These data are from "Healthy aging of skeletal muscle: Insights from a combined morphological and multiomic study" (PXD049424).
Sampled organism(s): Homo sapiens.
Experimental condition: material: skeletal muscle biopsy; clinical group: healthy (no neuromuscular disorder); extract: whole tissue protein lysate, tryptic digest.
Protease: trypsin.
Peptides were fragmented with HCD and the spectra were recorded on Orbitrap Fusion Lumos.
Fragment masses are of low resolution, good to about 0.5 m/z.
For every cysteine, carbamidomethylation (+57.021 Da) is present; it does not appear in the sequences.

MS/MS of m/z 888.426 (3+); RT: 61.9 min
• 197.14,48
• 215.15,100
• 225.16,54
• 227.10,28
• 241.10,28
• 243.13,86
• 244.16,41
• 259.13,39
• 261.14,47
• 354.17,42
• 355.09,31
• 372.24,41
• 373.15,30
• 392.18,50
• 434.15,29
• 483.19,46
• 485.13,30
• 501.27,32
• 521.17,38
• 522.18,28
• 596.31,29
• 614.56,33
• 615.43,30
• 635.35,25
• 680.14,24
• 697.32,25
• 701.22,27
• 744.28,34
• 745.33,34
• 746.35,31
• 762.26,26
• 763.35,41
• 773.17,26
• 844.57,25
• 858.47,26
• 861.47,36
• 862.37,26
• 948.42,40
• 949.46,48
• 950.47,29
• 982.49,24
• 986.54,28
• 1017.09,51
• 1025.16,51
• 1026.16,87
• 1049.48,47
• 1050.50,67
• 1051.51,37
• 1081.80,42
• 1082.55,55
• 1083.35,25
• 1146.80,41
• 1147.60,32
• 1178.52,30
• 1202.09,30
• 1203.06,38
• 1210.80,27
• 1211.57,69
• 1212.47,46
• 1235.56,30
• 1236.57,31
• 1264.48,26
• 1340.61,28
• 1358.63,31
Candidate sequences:
  ELEEISERLEEAGGATSVQ(deam)IEMNK - 30%
  other - 70%
Identified fragments:
a2: 215.15
b2: 243.13
y22²⁺ or b10-NH3: 1211.57
y9: 1050.50
b2-H2O: 225.16
y3: 392.18
y8: 949.46
y2: 261.14
b4-H2O: 483.19
b3-H2O: 354.17
y21²⁺: 1146.80
y6: 763.35
b3: 372.24
y4: 521.17
y9 M+1: 1051.51
b4: 501.27
y12: 1235.56
b22²⁺: 1202.09
y11: 1178.52
b5-H2O: 596.31
y8 M+1: 950.47
b8: 986.54
b11-NH3: 1340.61
b6: 701.22
y7: 862.37